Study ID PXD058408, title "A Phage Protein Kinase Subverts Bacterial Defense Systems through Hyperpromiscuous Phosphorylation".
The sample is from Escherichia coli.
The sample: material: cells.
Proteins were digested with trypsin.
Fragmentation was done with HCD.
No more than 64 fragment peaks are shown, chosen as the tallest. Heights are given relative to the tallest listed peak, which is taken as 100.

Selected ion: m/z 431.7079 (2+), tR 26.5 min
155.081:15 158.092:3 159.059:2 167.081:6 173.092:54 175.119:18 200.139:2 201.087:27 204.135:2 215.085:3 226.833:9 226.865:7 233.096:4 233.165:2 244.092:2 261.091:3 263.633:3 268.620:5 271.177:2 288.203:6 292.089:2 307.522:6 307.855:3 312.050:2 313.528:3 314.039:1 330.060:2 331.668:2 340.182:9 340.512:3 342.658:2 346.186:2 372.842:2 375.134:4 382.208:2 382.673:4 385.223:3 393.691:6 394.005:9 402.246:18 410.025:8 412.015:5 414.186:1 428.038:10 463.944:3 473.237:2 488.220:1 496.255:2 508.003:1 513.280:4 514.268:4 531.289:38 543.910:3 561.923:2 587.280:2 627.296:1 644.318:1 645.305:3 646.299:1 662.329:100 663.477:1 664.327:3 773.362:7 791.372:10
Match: AEMENLR (prob. 99%)
Modified residues: none; Molecular formula: C34H59N11O13S; Intensity explained: 65%; Cleavages seen: 6 of 6; Protein: Protein GrpE (grpE, Q7ABI1); Residues: 67-73; Protein's organism: Escherichia coli; Observed mass: 861.401 Da; Residues the ladder does not order: none
Fragment annotation: 662.329 [y(5)], 173.092 [a(2)], 531.289 [y(4)], 201.087 [b(2)], 402.246 [y(3)], 175.119 [y(1)], 791.372 [y(6)], 773.362 [y(6)-H2O], 288.203 [y(2)], 375.134 [internal MEN], 233.096 [internal EM-CO], 513.280 [y(4)-H2O], 645.305 [y(5)-NH3], 158.092 [y(1)-NH3], 385.223 [y(3)-NH3], 261.091 [internal EM], 331.668 [y(5)++], 271.177 [y(2)-NH3], 244.092 [internal EN], 644.318 [y(5)-H2O], 488.220 [internal MENL]